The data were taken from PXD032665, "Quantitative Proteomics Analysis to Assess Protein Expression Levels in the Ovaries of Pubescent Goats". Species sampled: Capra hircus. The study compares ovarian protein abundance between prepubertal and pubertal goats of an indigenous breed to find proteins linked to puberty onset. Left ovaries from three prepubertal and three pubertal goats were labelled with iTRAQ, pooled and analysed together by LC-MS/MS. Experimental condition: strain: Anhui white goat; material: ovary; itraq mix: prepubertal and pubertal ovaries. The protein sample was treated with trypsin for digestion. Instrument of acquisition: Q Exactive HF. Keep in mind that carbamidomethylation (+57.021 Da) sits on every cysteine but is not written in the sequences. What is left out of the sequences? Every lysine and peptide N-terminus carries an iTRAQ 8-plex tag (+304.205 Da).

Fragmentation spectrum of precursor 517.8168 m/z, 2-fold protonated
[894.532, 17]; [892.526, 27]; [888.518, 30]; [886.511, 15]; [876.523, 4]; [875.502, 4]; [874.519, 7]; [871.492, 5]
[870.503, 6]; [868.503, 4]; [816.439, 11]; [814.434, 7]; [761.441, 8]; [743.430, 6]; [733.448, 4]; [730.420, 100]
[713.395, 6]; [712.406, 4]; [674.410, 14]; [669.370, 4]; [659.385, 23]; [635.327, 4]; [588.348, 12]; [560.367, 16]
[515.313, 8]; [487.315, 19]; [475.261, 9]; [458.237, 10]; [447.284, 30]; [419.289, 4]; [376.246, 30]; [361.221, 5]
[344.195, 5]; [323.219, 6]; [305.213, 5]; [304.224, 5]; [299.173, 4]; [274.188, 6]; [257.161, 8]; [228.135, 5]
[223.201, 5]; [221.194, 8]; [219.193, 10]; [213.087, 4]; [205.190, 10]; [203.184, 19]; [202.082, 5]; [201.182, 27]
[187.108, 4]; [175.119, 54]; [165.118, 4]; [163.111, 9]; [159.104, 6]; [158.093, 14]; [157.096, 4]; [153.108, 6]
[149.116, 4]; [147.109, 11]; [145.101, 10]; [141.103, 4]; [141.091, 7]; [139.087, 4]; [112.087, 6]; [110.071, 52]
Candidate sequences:
  AALNSVR | 0.99
Monoisotopic mass: 1033.6187 Da; Share of listed intensity explained: 34%; Backbone bonds with an ion: 6 of 6; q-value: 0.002; Source protein: Na(+)/H(+) exchange regulatory cofactor NHE-RF1 (NHERF1, A0A8C2S455); Residues: 81-87; Observed mass: 1033.619 Da
What each peak is: 175.119 [y1], 274.188 [y2], 361.221 [y3], 475.261 [y4], 588.348 [y5], 659.385 [y6], 376.246 [b1], 447.284 [b2], 560.367 [b3], 674.410 [b4], 761.441 [b5], 158.093 [y1-NH3], 257.161 [y2-NH3], 344.195 [y3-NH3], 458.237 [y4-NH3], 743.430 [b5-H2O], 419.289 [a2], 733.448 [a5], 112.087 [Imm-R-NH3], 305.213 [whole tag]